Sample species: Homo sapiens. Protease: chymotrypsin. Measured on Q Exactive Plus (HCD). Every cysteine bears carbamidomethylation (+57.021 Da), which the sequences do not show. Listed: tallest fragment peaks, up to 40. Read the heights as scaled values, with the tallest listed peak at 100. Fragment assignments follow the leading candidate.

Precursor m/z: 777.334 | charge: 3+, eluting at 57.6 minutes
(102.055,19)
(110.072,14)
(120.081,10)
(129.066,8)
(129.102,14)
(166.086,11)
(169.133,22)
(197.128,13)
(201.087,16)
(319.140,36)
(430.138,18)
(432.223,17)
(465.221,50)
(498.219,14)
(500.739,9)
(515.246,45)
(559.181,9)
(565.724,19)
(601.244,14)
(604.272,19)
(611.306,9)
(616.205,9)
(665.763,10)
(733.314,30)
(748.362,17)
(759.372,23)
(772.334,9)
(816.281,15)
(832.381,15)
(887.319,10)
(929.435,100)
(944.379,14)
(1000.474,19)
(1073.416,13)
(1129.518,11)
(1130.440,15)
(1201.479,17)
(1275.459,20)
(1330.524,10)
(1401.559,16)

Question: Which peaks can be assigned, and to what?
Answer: 929.435 y8; 465.221 y8^2+; 515.246 b5; 319.140 y2; 733.314 y6; 169.133 internal PV-28; 1000.474 y9; 565.724 b11^2+; 102.055 imm E; 604.272 y5; 430.138 internal PCGD; 432.223 y3; 1201.479 b12; 1401.559 b14; 201.087 internal AE; 832.381 y7; 1130.440 b11; 601.244 b12^2+; 498.219 b5-17; 944.379 b9; 110.072 imm H; 197.128 internal PV; 1073.416 b10; 1129.518 y10; 1330.524 b13; 665.763 b13^2+; 772.334 b7; 500.739 y9^2+; 559.181 internal PCGDE; 611.306 internal PVEGDI; 616.205 internal PCGDEG; 129.066 internal GA

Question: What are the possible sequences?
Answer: KAEGEPCGDEGAEAPVEGDIHY
Confidence in the match: confident
Other candidates: none in contention

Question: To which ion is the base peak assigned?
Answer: Peak m/z 929.435 -> y8: the last 8 residues (PVEGDIHY), charge 1+.

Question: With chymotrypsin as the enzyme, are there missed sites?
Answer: No site was missed.

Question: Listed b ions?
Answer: b5, b7, b9, b10, b11, b12, b13 and b14.

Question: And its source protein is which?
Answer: Vesicular inhibitory amino acid transporter (SLC32A1, Q9H598), residues 64 to 85.